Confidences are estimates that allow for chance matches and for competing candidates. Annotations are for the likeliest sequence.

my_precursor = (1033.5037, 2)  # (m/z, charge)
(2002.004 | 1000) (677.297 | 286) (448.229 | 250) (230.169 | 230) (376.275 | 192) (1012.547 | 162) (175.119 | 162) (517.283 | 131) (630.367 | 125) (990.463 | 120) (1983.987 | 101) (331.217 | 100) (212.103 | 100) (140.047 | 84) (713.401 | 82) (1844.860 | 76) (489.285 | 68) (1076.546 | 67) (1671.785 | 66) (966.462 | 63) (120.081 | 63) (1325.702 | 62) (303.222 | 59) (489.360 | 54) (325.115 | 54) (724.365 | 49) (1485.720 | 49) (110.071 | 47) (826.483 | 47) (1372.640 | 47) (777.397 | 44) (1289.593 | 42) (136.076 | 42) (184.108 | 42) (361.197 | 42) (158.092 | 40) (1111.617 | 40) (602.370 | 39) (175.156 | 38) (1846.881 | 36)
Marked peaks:
- y1, 175.119
- y2, 361.197
- y3, 448.229
- y5, 677.297
- y8, 990.463
- b1, 331.217
- b3, 517.283
- b4, 630.367
- b5, 777.397
- b8, 1076.546
- y1-NH3, 158.092
- y12-CH4SO, 1372.640
- y13-CH4SO, 1485.720
- y15-CH4SO, 1671.785
- b5-CH4SO, 713.401
- b6-CH4SO, 826.483
- b8-CH4SO, 1012.547
- b9-CH4SO, 1111.617
- a1, 303.222
- a3, 489.285
- a4, 602.370
- intact tag, 230.169
Proposed peptides:
#1 [TMT6plex]-TGELM[Oxidation]LADVVDNDSWR - confident
Molecular formula: C85[13C]4H141N22[15N]O31S
Monoisotopic mass: 2064.9989 Da
Mass error: -2.9 ppm
Explained intensity: 51%
Backbone bonds with an ion: 9 of 15
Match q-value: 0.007
Protein: PurE domain-containing protein (NEMVEDRAFT_v1g142804, A7T273)
Protein positions: 198-213
Protein's organism: Nematostella vectensis
Measured neutral mass: 2064.993 Da
Residues the ladder does not order: G2-E3, L6-D8, V9-D11, N12-D13

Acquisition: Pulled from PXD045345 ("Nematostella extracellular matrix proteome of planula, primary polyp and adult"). organism=Nematostella vectensis. The study defines the extracellular matrix proteome (matrisome) of the sea anemone Nematostella vectensis and how it changes across life stages. Decellularized mesoglea from planula larvae (3 dpf), primary polyps (10 dpf) and adults was analysed in biological triplicates by TMT9plex quantitative proteomics with high pH fractionation. The sample: material: decellularized mesoglea (extracellular matrix). The sample was digested using trypsin. Data were collected on Q Exactive.